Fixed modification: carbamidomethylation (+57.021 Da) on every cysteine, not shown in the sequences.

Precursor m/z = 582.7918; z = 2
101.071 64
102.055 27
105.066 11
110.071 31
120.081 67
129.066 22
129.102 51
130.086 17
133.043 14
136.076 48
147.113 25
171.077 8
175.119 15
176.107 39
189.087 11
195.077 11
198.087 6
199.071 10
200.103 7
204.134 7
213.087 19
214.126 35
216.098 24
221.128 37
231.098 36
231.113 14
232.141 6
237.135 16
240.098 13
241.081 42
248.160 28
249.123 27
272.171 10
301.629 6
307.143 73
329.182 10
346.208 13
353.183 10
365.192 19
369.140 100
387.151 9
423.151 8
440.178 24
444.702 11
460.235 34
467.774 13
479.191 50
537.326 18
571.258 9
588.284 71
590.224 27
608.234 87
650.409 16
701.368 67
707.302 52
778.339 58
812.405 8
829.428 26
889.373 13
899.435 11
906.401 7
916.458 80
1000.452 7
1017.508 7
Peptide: FTSQIQNNGR 0.99
Formula: C48H77N17O17
Monoisotopic mass: 1163.5683 Da
Mass error: +0.6 ppm
Share of listed intensity explained: 30%
Order not fixed by the main ion series: Q6-N8
Peak assignments: Q immonium 101.071, F immonium 120.081, y1 175.119, a2 221.128, b2-H2O 231.113, y2 232.141, b2 249.123, int(SQI) 329.182, y5-NH3 571.258, y5 588.284, y6 701.368, y7-NH3 812.405, y7 829.428, y8-NH3 899.435, y8 916.458, y9 1017.508

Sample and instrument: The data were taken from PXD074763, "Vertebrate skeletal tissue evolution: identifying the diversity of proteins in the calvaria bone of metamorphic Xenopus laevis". Sample source (organism): Xenopus laevis. Peptides were generated by digestion with trypsin. These spectra were measured on Q Exactive HF-X. Charge deconvolution was applied to those fragments whose charge was readable.